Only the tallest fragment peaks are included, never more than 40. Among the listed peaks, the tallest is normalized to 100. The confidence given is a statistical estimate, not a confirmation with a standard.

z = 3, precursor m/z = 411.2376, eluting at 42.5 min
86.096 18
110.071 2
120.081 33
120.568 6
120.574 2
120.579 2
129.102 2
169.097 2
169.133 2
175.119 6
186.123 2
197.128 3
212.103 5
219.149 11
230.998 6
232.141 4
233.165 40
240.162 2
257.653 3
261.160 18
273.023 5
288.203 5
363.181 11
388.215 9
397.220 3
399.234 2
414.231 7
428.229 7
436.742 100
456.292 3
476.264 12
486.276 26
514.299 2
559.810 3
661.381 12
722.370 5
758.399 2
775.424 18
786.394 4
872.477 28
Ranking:
1) LFVPNK[Carbamidomethyl]LMGR [90%]
Modifications: carbamidomethylation on K6
Error: +0.2 ppm
Explained intensity: 83%
Cleavages seen: 9 of 9
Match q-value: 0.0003
Protein's organism: Caenorhabditis elegans
Identified fragments: 86.096 = immonium L/I, 120.081 = immonium F, 169.133 = internal VP-CO, 175.119 = y(1), 197.128 = internal VP, 212.103 = internal PN, 232.141 = y(2), 233.165 = a(2), 261.160 = b(2), 363.181 = y(3), 388.215 = y(6)(2+), 397.220 = internal PNK[Carbamidomethyl], 428.229 = y(7)-NH3(2+), 436.742 = y(7)(2+), 476.264 = y(4), 486.276 = y(8)(2+), 559.810 = y(9)(2+), 661.381 = y(5), 758.399 = y(6)-NH3, 775.424 = y(6), 872.477 = y(7)

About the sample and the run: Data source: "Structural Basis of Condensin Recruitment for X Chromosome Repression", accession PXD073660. The sample is from Caenorhabditis elegans. Recorded for this sample: treatment: BS3 cross-linking; dose: 0.5 mM BS3; extract: in-gel trypsin digest of cross-linked bands. Cleavage enzyme: trypsin. Spectrometer: Orbitrap Ascend.